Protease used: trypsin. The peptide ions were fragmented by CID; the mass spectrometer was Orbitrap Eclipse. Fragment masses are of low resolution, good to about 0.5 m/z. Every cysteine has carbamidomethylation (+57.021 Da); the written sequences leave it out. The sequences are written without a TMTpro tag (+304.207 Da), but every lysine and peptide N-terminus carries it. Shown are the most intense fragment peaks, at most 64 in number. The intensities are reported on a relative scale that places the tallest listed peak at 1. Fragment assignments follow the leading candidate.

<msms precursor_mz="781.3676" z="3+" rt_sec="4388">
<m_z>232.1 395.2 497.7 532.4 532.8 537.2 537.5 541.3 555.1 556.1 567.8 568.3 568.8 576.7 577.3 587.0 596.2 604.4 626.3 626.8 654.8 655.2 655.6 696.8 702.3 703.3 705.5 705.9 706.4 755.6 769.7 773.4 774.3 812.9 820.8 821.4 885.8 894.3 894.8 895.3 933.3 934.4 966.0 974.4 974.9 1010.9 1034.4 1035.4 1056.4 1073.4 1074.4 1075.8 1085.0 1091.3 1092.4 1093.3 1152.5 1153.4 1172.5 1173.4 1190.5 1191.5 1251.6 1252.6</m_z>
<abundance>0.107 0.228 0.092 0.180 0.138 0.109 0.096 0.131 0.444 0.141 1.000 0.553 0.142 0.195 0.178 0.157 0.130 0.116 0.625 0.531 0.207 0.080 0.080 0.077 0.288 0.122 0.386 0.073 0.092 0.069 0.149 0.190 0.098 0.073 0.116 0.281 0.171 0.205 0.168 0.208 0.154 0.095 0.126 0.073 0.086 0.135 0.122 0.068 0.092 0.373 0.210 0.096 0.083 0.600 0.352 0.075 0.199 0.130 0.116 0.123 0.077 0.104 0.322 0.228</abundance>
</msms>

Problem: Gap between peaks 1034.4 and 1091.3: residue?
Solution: Observed 56.9, residue mass 57.0, matched to glycine (G).

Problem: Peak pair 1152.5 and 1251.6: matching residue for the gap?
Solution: gap=99.1; residue=valine (V); residue mass=99.1

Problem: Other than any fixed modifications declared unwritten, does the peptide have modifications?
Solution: Negative.

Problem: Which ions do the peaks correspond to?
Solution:
232.1 y2+ +GR
395.2 y3+ +Y
555.1 y4+ +C
702.3 y5+ +F
773.4 y6+ +A
933.3 y7+ +C
1034.4 y8+ +T
1091.3 y9+ +G
1190.5 y10+ +V
596.2 y10++
604.4 b3+ +SVL
1152.5 b8+
1251.6 b9+ +V
626.3 b9++
654.8 b10++ +G
820.8 b13++ +TCA
894.3 b14++ +F
974.9 b15++ +C
1085.0 b17++ +YG
537.2 y4-H2O+ or y9-H2O++
705.5 b4+ or b11++
556.1 y4+ isotope
703.3 y5+ isotope
774.3 y6+ isotope
934.4 y7+ isotope
1035.4 y8+ isotope
1092.4 y9+ isotope
1153.4 b8+ isotope
1252.6 b9+ isotope

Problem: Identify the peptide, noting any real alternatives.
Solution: SVLTCESAVGTCAFCYGR
Match confidence: almost certain, 99%

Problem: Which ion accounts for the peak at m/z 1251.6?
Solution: m/z 1251.6 is due to b9+, that is, the first 9 residues (SVLTCESAV), charge 1+.

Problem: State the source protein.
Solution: DNA-directed RNA polymerase subunit beta' (rpoC, A0A291QEE4), residues 958 to 975.

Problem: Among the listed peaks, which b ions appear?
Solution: b3, b8, b9, b10, b13, b14, b15 and b17.